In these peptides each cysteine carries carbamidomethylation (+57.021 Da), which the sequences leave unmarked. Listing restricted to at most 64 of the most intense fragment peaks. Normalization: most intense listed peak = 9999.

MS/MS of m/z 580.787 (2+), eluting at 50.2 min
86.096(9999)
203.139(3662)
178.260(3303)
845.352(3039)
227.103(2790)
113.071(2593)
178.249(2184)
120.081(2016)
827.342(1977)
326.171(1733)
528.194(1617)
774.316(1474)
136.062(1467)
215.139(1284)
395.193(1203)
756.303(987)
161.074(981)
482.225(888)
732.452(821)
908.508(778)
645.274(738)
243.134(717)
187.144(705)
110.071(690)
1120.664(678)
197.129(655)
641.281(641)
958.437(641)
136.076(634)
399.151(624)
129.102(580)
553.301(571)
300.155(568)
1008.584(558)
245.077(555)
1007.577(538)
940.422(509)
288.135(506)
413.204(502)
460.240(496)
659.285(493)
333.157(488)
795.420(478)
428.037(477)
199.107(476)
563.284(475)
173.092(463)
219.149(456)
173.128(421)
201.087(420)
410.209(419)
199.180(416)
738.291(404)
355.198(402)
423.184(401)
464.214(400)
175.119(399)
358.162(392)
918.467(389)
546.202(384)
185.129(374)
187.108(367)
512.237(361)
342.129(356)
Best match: EATDELDALLA (confident, 99%)
Chemical formula: C49H81N11O21
Calculated monoisotopic mass: 1159.5608 Da
Explained intensity: 46%
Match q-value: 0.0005
Protein's organism: Homo sapiens
Observed mass: 1159.559 Da
Cleavage: one end was not made by the enzyme
Order not fixed by the main ion series: E1-A2, T3-E5, L10-A11
Ion assignments:
imm(L/I)	86.096
y2+	203.139
b8+	845.352
b8-H2O+	827.342
b5-H2O+	528.194
b7+	774.316
internal-EL-CO	215.139
b7-H2O+	756.303
internal-EL	243.134
b6-H2O+	641.281
b9+	958.437
b4-H2O+	399.151
internal-LDA	300.155
internal-DE	245.077
b9-H2O+	940.422
b6+	659.285
a2+	173.092
b2+	201.087
internal-DEL	358.162
b5+	546.202
y2-H2O+	185.129

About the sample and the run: Species: Homo sapiens. Proteins were proteolysed with trypsin. Instrument = Orbitrap Fusion Lumos; fragmentation = HCD.